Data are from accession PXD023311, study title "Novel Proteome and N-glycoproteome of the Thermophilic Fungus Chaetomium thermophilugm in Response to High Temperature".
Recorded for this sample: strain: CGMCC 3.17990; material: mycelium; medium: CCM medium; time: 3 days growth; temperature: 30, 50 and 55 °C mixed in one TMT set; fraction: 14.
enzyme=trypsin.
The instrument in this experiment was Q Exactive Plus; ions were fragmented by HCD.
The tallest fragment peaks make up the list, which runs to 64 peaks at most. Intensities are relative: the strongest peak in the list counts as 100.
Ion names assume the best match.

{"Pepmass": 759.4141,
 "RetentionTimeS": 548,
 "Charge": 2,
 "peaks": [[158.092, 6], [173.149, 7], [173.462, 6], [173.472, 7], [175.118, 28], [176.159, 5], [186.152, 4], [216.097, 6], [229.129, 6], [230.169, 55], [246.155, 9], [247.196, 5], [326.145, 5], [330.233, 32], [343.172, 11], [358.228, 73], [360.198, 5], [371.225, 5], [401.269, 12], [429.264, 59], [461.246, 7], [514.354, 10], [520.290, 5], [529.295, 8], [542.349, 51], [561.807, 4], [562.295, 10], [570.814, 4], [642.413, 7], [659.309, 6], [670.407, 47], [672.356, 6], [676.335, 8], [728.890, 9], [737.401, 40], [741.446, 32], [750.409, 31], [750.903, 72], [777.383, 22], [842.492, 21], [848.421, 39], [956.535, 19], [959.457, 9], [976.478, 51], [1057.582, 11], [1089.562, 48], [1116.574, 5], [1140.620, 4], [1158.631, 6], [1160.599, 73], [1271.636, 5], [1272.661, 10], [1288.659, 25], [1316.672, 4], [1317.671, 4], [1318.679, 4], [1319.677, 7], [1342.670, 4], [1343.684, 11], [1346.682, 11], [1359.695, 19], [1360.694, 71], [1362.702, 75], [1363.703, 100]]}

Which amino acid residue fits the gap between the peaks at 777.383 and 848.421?
gap=71.038; residue=alanine (A); residue mass=71.037

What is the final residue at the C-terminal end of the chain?
Arginine, i.e. R.

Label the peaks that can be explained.
y1 +R	175.118
y2 +A	246.155
y3 +N	360.198
y4 +T	461.246
y5 +T	562.295
y6 +N	676.335
y7 +T	777.383
y8 +A	848.421
y9 +Q	976.478
y10 +L	1089.562
y11 +A	1160.599
b1 +[TMT6plex]-Q	358.228
b2 +A	429.264
b3 +L	542.349
b4 +Q	670.407
b5 +A	741.446
b6 +T	842.492
b7 +N	956.535
b8 +T	1057.582
b9 +T	1158.631
b10 +N	1272.661
y1-NH3	158.092
y2-NH3	229.129
y3-NH3	343.172
y6-NH3	659.309
y9-NH3	959.457
b9-H2O	1140.620
a1	330.233
a2	401.269
a3	514.354
a4	642.413
parent-H2O²⁺	750.409
parent-NH3²⁺	750.903
internal TN	216.097
whole tag	230.169

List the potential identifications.
- [TMT6plex]-QALQATNTTNAR, firm